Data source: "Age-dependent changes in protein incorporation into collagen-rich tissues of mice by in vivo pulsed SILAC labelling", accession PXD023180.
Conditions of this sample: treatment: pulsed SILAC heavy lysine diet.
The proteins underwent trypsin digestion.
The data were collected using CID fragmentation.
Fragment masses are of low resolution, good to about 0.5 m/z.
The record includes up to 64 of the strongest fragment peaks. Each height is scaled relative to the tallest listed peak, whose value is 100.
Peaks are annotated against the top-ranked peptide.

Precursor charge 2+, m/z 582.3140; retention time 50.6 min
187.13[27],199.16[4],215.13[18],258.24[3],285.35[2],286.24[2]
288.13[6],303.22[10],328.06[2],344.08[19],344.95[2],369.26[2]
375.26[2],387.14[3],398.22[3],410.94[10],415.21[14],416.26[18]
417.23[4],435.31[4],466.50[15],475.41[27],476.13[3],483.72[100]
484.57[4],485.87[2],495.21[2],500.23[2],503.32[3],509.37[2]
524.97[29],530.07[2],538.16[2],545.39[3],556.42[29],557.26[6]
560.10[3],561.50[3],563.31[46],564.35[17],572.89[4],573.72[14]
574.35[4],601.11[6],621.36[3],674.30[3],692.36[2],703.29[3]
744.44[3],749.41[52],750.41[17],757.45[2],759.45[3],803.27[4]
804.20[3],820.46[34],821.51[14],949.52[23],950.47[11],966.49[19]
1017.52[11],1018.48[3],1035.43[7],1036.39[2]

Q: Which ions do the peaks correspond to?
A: y2 +RK at 303.22; y3 +L at 416.26; y4 +F at 563.31; y5 +W at 749.41; y5(2+) at 375.26; y6 +A at 820.46; y6(2+) at 410.94; y7 +E at 949.52; y7(2+) at 475.41; y8(2+) +V at 524.97; b2 +DV at 215.13; b3 +E at 344.08; b4 +A at 415.21; b5 +W at 601.11; b8 +FLR at 1017.52; y3-H2O at 398.22; a2 at 187.13; a4 at 387.14; y3 13C at 417.23; y4 13C at 564.35; y5 13C at 750.41; y6 13C at 821.51; y7 13C at 950.47; b8 13C at 1018.48

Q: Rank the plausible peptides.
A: DVEAWFLRK (high)

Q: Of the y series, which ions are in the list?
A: y2, y3, y4, y5, y6, y7 and y8.

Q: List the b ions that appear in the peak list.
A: b2, b3, b4, b5 and b8.